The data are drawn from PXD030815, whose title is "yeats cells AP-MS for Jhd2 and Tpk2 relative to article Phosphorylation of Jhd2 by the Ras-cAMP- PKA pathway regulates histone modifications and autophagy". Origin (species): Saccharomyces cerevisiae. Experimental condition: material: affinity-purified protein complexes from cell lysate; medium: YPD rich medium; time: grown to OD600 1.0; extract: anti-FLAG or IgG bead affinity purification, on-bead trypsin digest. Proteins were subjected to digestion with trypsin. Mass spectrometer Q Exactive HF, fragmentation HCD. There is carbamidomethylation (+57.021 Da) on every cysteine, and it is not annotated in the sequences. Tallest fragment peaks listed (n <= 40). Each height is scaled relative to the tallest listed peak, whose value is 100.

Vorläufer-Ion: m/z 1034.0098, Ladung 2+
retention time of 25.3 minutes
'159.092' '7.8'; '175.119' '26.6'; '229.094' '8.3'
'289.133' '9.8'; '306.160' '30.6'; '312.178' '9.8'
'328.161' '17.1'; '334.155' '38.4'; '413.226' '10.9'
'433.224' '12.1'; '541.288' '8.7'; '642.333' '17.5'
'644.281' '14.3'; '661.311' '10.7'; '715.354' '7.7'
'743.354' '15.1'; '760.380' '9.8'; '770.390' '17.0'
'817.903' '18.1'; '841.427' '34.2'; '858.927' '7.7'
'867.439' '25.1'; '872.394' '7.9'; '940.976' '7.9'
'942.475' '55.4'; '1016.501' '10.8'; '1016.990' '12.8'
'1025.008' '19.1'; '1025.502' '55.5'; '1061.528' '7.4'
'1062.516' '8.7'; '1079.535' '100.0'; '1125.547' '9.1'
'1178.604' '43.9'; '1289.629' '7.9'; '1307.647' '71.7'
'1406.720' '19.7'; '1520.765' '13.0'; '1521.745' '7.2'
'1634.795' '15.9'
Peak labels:
175.12: y1
312.18: y2
413.23: y3
541.29: y4
642.33: y5
770.39: y6
841.43: y7
942.48: y8
1079.54: y9
1178.60: y10
1307.65: y11
1406.72: y12
1520.77: y13
1634.80: y14
817.90: y14^2
867.44: y15^2
940.98: y16^2
334.16: b2
433.22: b3
661.31: b5
760.38: b6
1125.55: b9
1061.53: y9-18
1062.52: y9-17
1289.63: y11-18
858.93: y15-17^2
644.28: b5-17
743.35: b6-17
872.39: b7-17
306.16: a2
1025.01: parent-18^2
1025.50: parent-17^2
229.09: internal NN
328.16: internal VNN
159.09: Imm-W
Proposed peptide: WFVNNVEVHTAQTQTHR
Estimated confidence: confident
Elemental formula: C91H135N29O27
Precursor error: -1.5 ppm
Explained intensity: 94%
Cleavages seen: 16 of 16
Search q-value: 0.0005
Order not fixed by the main ion series: none